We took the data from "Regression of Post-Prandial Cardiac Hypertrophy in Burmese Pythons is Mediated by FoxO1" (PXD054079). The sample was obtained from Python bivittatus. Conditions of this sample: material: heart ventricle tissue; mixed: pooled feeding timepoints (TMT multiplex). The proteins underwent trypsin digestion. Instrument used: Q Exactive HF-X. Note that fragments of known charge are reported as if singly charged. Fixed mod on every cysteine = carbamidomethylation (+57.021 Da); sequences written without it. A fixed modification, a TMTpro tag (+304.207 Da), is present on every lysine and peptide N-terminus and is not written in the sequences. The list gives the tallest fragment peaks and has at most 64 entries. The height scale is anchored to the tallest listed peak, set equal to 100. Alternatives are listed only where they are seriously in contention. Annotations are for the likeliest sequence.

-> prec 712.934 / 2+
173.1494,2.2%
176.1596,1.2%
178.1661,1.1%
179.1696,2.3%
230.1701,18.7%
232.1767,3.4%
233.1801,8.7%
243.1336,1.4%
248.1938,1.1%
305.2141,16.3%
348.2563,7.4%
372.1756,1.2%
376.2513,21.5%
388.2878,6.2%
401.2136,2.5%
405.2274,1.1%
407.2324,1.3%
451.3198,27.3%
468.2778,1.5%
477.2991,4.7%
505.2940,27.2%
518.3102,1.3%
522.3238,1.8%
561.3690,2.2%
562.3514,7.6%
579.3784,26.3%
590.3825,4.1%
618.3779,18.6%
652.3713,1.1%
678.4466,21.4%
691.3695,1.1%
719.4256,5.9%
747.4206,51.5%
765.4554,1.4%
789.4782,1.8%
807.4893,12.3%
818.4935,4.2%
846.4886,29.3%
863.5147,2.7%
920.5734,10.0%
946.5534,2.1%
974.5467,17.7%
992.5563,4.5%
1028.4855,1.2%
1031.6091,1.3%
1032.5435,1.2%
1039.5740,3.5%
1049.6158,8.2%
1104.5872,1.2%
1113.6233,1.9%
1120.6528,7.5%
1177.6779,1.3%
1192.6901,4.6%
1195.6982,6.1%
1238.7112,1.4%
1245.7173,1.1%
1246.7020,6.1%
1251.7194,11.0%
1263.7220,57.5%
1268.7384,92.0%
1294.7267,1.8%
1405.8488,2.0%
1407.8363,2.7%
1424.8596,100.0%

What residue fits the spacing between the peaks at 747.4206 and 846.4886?
For a gap of 99.0680, the match is valine (V), with residue mass 99.0684.

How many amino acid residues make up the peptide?
Number of residues: 7.

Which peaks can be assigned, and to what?
1424.86 [parent], 747.42 [b4], 846.49 [b5], 451.32 [y1], 505.29 [b2], 579.38 [y2], 376.25 [b1], 678.45 [y3], 618.38 [b3], 974.55 [b6], 305.21 [tag ion], 807.49 [y4], 920.57 [y5], 1049.62 [y6], 562.35 [y2-NH3], 348.26 [a1], 719.43 [a4], 477.30 [a2], 818.49 [a5], 590.38 [a3], 561.37 [y2-H2O], 946.55 [a6], 789.48 [y4-H2O], 243.13 [int(EL)], 1031.61 [y6-H2O], 372.18 [int(ELE)]

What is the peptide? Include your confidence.
AELEVQK - 0.99

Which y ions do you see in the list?
y1, y2, y3, y4, y5 and y6.

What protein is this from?
Adenine phosphoribosyltransferase (APRT, A0A9F2WL24), residues 97 to 103.

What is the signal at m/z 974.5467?
mz=974.5467; ion=b6; description=the first 6 residues (AELEVQ), charge 1+